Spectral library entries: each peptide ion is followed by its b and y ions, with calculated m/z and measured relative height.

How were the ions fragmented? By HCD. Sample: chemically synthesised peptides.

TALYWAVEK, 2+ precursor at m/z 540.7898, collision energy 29
147.11 -> I=10 = y1
173.09 -> I=100 = b2
276.16 -> I=17 = y2
286.18 -> I=41 = b3
316.67 -> I=1 = y5^2+
375.22 -> I=19 = y3
398.21 -> I=3 = y6^2+
446.26 -> I=29 = y4
449.24 -> I=5 = b4
454.75 -> I=10 = y7^2+
632.34 -> I=73 = y5
635.32 -> I=2 = b5
706.36 -> I=2 = b6
795.40 -> I=93 = y6
908.49 -> I=94 = y7
979.52 -> I=10 = y8

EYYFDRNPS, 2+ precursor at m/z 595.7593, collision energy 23
203.10 -> I=77 = y2
293.11 -> I=51 = b2
317.15 -> I=4 = y3
368.17 -> I=9 = y6^2+
449.71 -> I=31 = y7^2+
456.18 -> I=12 = b3
473.25 -> I=17 = y4
494.71 -> I=2 = b7^2+
531.24 -> I=4 = y8^2+
543.24 -> I=2 = b8^2+
588.27 -> I=72 = y5
603.24 -> I=2 = b4
735.34 -> I=100 = y6
874.37 -> I=4 = b6
898.41 -> I=91 = y7
988.42 -> I=29 = b7
1061.47 -> I=2 = y8
1085.47 -> I=1 = b8

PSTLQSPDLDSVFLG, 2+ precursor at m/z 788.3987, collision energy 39
185.09 -> I=23 = b2
189.12 -> I=77 = y2
286.14 -> I=57 = b3
336.19 -> I=8 = y3
399.22 -> I=43 = b4
527.28 -> I=100 = b5
614.31 -> I=82 = b6
711.37 -> I=5 = b7
826.39 -> I=71 = b8
939.48 -> I=21 = b9
1054.51 -> I=31 = b10
1141.54 -> I=27 = b11
1240.61 -> I=7 = b12

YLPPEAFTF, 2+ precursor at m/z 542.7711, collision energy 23
166.09 -> I=100 = y1
267.13 -> I=29 = y2
277.15 -> I=19 = b2
671.34 -> I=8 = b6
808.39 -> I=30 = y7
818.41 -> I=26 = b7
919.46 -> I=45 = b8

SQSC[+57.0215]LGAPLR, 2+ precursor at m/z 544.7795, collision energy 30
175.12 -> I=6 = y1
216.10 -> I=46 = b2
288.20 -> I=1 = y2
303.13 -> I=9 = b3
385.26 -> I=24 = y3
393.72 -> I=1 = y7^2+
456.29 -> I=8 = y4
463.16 -> I=2 = b4
513.31 -> I=59 = y5
576.24 -> I=2 = b5
626.40 -> I=29 = y6
786.43 -> I=25 = y7
873.46 -> I=100 = y8